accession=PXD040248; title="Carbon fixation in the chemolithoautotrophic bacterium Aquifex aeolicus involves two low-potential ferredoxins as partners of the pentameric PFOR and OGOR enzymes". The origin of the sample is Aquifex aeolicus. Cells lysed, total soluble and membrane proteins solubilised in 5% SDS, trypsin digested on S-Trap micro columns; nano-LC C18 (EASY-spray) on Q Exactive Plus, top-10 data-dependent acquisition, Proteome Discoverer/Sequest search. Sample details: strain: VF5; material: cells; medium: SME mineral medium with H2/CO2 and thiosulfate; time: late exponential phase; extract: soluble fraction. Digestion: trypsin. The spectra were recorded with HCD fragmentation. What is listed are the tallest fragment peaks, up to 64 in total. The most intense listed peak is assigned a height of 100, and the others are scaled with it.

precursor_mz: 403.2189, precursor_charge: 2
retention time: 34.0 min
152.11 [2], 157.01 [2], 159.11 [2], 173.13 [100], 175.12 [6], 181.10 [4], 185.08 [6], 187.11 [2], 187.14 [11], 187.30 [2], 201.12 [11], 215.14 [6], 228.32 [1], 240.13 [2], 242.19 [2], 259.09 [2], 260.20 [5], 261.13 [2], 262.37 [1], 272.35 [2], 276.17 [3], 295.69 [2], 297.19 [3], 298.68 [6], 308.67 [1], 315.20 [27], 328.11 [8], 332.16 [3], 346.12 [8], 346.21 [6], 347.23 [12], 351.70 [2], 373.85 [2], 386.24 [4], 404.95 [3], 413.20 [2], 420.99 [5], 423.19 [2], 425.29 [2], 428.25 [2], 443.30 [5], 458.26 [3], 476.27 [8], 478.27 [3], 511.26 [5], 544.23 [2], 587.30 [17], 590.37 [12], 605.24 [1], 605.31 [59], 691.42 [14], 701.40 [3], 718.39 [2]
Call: SIEESLK (0.99)
Chemical formula: C34H60N8O14; Monoisotopic mass: 804.4229 Da; Precursor mass error: +0.4 ppm; Intensity explained: 58%; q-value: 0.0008; Species: Aquifex aeolicus; Order not shown by the fragments: L6-K7
Marked peaks: y2 +LK (260.20); y3 +S (347.23); y4 +E (476.27); y5 +E (605.31); y6 +I (718.39); b2 +SI (201.12); y2-H2O (242.19); y4-H2O (458.26); y5-H2O (587.30); a2 (173.13); int. EE (259.09); int. EES-H2O (328.11); int. EES (346.12)